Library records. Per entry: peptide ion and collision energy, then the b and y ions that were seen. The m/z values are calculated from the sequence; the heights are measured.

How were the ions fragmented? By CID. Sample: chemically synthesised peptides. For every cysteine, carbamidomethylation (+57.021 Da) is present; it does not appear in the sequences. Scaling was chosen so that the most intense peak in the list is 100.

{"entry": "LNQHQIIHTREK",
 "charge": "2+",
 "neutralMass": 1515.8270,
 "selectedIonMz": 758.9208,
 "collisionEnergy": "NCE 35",
 "peaks": [[228.134, 2, "b2"], [276.155, 3, "y2"], [356.193, 6, "b3"], [392.227, 1, "y6^2"], [424.243, 1, "b7^2"], [432.257, 15, "y3"], [492.772, 4, "b8^2"], [493.252, 22, "b4"], [512.799, 2, "y8^2"], [533.304, 40, "y4"], [543.296, 4, "b9^2"], [581.328, 30, "y9^2"], [621.310, 70, "b5"], [621.347, 70, "b10^2"], [645.357, 17, "y10^2"], [670.363, 100, "y5"], [685.868, 83, "b11^2"], [702.379, 22, "y11^2"], [734.394, 57, "b6"], [783.447, 64, "y6"], [847.478, 66, "b7"], [896.531, 57, "y7"], [984.537, 37, "b8"], [1024.590, 53, "y8"], [1085.585, 12, "b9"], [1161.649, 25, "y9"], [1241.686, 5, "b10"], [1289.707, 2, "y10"], [1370.729, 2, "b11"]]}

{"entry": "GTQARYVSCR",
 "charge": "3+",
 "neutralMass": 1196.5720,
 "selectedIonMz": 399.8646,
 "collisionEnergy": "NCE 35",
 "peaks": [[159.076, 12, "b2"], [168.078, 1, "y2^2"], [175.119, 4, "y1"], [211.594, 2, "y3^2"], [257.640, 5, "b5^2"], [261.129, 3, "y4^2"], [287.135, 2, "b3"], [335.150, 6, "y2"], [339.172, 9, "b6^2"], [342.660, 7, "y5^2"], [358.172, 6, "b4"], [388.706, 100, "b7^2"], [420.711, 12, "y6^2"], [422.182, 48, "y3"], [432.222, 3, "b8^2"], [456.229, 43, "y7^2"], [512.237, 8, "b9^2"], [514.273, 5, "b5"], [520.259, 97, "y8^2"], [521.250, 79, "y4"], [570.783, 2, "y9^2"], [677.337, 2, "b6"], [684.313, 3, "y5"], [776.405, 1, "b7"], [1023.468, 1, "b9"]]}

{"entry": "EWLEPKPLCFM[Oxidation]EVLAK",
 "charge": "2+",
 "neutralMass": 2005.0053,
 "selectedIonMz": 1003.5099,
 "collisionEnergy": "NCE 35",
 "peaks": [[316.129, 6, "b2"], [331.234, 7, "y3"], [429.213, 10, "b3"], [430.302, 7, "y4"], [497.274, 2, "b8^2"], [507.243, 2, "y8^2"], [558.256, 13, "b4"], [559.345, 7, "y5"], [612.312, 19, "y10^2"], [655.309, 2, "b5"], [676.359, 11, "y11^2"], [706.380, 3, "y6"], [724.886, 100, "y12^2"], [783.404, 5, "b6"], [788.862, 20, "b12^2"], [789.407, 20, "y13^2"], [838.397, 12, "b13^2"], [845.949, 33, "y14^2"], [853.449, 8, "y7"], [880.456, 9, "b7"], [894.939, 15, "b14^2"], [930.457, 14, "b15^2"], [938.989, 47, "y15^2"], [993.540, 2, "b8"], [1013.479, 8, "y8"], [1126.563, 1, "y9"], [1153.571, 3, "b9"], [1223.616, 68, "y10"], [1300.639, 4, "b10"], [1351.711, 6, "y11"], [1447.675, 3, "b11"], [1448.764, 89, "y12"], [1576.717, 3, "b12"], [1577.807, 11, "y13"], [1675.786, 5, "b13"], [1690.891, 1, "y14"], [1788.870, 6, "b14"], [1859.907, 3, "b15"]]}

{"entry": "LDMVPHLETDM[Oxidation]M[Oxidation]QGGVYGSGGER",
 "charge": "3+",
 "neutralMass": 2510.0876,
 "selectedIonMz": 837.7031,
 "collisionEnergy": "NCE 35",
 "peaks": [[253.122, 1, "y5^2"], [347.173, 1, "b6^2"], [360.159, 9, "b3"], [361.183, 3, "y3"], [363.164, 2, "y7^2"], [412.698, 1, "y8^2"], [418.204, 8, "y4"], [441.209, 2, "y9^2"], [459.227, 7, "b4"], [468.236, 5, "b8^2"], [505.237, 8, "y5"], [518.760, 4, "b9^2"], [533.749, 4, "y11^2"], [556.280, 1, "b5"], [562.258, 51, "y6"], [576.274, 2, "b10^2"], [607.267, 5, "y12^2"], [680.785, 10, "y13^2"], [693.339, 8, "b6"], [723.309, 16, "b12^2"], [725.321, 96, "y7"], [738.298, 9, "y14^2"], [787.338, 30, "b13^2"], [788.822, 14, "y15^2"], [806.423, 20, "b7"], [815.849, 23, "b14^2"], [824.390, 13, "y8"], [844.360, 11, "b15^2"], [853.343, 7, "y16^2"], [881.411, 26, "y9"], [893.894, 64, "b16^2"], [909.885, 5, "y17^2"], [935.466, 13, "b8"], [938.433, 50, "y10"], [975.426, 50, "b17^2"], [978.415, 3, "y18^2"], [1003.936, 9, "b18^2"], [1026.941, 100, "y19^2"], [1036.513, 13, "b9"], [1047.453, 17, "b19^2"], [1066.491, 12, "y11"], [1076.475, 16, "y20^2"], [1104.474, 1, "b21^2"], [1141.996, 10, "y21^2"], [1151.540, 10, "b10"], [1168.995, 5, "b22^2"], [1199.509, 9, "y22^2"], [1213.527, 4, "y12"], [1298.576, 7, "b11"], [1360.562, 1, "y13"], [1445.611, 5, "b12"], [1475.589, 1, "y14"], [1573.670, 1, "b13"], [1630.691, 1, "b14"], [1687.712, 1, "b15"], [1786.781, 1, "b16"]]}

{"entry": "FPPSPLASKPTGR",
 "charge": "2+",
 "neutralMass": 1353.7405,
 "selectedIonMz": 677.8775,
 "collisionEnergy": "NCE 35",
 "peaks": [[232.140, 1, "y2"], [245.128, 12, "b2"], [323.188, 2, "y6^2"], [333.188, 4, "y3"], [342.181, 7, "b3"], [415.248, 2, "y8^2"], [429.213, 21, "b4"], [430.241, 17, "y4"], [463.775, 19, "y9^2"], [507.291, 7, "y10^2"], [511.787, 1, "b10^2"], [526.266, 20, "b5"], [555.817, 64, "y11^2"], [558.336, 41, "y5"], [562.311, 7, "b11^2"], [604.343, 75, "y12^2"], [639.350, 9, "b6"], [645.368, 55, "y6"], [710.387, 6, "b7"], [716.405, 6, "y7"], [797.419, 4, "b8"], [829.489, 5, "y8"], [925.514, 9, "b9"], [926.542, 39, "y9"], [1013.574, 8, "y10"], [1022.567, 1, "b10"], [1110.627, 100, "y11"], [1123.615, 1, "b11"], [1180.636, 2, "b12"], [1207.679, 2, "y12"]]}

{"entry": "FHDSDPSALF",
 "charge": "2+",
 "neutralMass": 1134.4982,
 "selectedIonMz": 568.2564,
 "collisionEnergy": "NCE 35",
 "peaks": [[166.086, 3, "y1"], [279.170, 17, "y2"], [285.135, 1, "b2"], [350.140, 1, "b6^2"], [350.207, 1, "y3"], [400.162, 1, "b3"], [429.175, 12, "b8^2"], [437.239, 2, "y4"], [485.717, 100, "b9^2"], [487.194, 1, "b4"], [534.292, 9, "y5"], [602.221, 9, "b5"], [649.319, 1, "y6"], [699.273, 1, "b6"], [736.351, 1, "y7"], [786.305, 3, "b7"], [851.378, 1, "y8"], [857.342, 47, "b8"], [970.427, 21, "b9"], [988.437, 1, "y9"]]}

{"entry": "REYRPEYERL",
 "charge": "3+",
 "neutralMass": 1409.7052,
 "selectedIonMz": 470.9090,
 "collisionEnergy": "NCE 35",
 "peaks": [[209.126, 3, "y3^2"], [225.111, 1, "b3^2"], [286.151, 46, "b2"], [288.203, 21, "y2"], [290.658, 2, "y4^2"], [303.161, 53, "b4^2"], [351.688, 4, "b5^2"], [355.179, 1, "y5^2"], [403.706, 23, "y6^2"], [416.209, 42, "b6^2"], [417.246, 14, "y3"], [449.214, 18, "b3"], [481.756, 1, "y7^2"], [497.741, 13, "b7^2"], [562.262, 74, "b8^2"], [563.288, 100, "y8^2"], [580.309, 36, "y4"], [605.315, 3, "b4"], [627.809, 25, "y9^2"], [709.352, 5, "y5"], [806.404, 26, "y6"], [831.411, 1, "b6"], [1123.517, 1, "b8"]]}